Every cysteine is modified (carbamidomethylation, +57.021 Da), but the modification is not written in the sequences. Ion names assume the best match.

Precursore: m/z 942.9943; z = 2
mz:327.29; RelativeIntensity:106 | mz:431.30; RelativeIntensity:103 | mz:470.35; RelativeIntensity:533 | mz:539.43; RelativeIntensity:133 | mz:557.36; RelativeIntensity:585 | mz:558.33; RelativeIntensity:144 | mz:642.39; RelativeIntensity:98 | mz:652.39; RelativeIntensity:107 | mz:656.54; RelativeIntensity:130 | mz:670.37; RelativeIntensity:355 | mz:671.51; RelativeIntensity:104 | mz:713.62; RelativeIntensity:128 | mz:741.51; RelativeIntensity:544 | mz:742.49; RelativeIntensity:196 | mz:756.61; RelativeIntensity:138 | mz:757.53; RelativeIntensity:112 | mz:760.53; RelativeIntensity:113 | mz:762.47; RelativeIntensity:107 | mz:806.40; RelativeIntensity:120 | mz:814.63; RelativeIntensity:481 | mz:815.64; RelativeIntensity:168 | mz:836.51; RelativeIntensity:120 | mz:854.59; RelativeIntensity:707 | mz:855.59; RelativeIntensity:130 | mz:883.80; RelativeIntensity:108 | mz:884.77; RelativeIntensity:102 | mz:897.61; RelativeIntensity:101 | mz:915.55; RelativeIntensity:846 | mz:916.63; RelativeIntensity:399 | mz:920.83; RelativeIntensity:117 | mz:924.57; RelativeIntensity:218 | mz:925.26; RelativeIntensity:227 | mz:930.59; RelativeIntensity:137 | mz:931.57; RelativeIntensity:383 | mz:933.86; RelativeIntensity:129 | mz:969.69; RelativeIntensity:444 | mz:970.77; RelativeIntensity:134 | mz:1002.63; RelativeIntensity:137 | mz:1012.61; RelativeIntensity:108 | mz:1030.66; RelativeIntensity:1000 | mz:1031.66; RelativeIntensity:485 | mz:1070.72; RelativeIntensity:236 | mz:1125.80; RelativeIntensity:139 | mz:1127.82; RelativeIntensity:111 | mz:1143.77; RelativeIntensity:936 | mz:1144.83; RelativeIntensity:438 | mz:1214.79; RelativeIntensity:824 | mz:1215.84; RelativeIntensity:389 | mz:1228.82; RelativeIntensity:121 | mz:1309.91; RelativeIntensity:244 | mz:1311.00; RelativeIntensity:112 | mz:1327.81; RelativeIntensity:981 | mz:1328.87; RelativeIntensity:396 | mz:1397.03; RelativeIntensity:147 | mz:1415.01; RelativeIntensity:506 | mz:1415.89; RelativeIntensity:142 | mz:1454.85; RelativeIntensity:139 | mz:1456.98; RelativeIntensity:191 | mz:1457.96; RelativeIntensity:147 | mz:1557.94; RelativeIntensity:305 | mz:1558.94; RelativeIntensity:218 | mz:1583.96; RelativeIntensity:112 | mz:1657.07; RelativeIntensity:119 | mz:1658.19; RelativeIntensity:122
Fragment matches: [(431.30, "y3+ +EFK(+8)"), (760.53, "y6+ +DTI"), (931.57, "y8+ +GN"), (1002.63, "y9+ +A"), (642.39, "b7+"), (1125.80, "b12+"), (1454.85, "b15+ +DTI"), (1583.96, "b16+ +E"), (933.86, "parent-H2O++")]
What it could be:
1. AASIVAEQIAGNDTIEFK(+8) (confidence 40%)
Observed mass: 1883.974 Da

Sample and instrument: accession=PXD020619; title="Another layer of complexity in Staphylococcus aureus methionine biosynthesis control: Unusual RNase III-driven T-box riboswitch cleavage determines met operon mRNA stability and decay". Taxonomy: Staphylococcus aureus subsp. aureus str. Newman. Proteolysis was carried out with trypsin. The fragments were produced by CID. MS2 resolution: low (0.5 m/z tolerance).